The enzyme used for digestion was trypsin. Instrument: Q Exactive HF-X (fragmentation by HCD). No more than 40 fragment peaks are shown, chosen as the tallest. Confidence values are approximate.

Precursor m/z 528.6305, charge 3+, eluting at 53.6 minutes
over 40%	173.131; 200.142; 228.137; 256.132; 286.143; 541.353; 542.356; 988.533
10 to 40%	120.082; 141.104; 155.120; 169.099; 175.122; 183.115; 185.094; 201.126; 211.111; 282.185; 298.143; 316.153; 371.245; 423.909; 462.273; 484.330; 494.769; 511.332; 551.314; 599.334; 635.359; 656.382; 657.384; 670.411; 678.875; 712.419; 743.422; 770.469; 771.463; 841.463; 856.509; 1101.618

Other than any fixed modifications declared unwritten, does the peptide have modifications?
No.

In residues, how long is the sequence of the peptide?
14 residues long.

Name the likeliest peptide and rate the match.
{"NLSPALFEIHSLSR": 0.99}

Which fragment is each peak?
y1 at 175.122 | y4 at 462.273 | y5 at 599.334 | y6 at 712.419 | y7 at 841.463 | y8 at 988.533 | y8^2+ at 494.769 | y9 at 1101.618 | y9^2+ at 551.314 | y11^2+ at 635.359 | y11^3+ at 423.909 | y12^2+ at 678.875 | b2 at 228.137 | b7 at 743.422 | b2-17 at 211.111 | b3-17 at 298.143 | a2 at 200.142 | internal-PA-28 at 141.104 | internal-PA at 169.099 | internal-LS-28 at 173.131 | internal-LS-18 at 183.115 | internal-SP at 185.094 | internal-LS at 201.126 | internal-SPA at 256.132 | internal-PAL at 282.185 | Imm-F at 120.082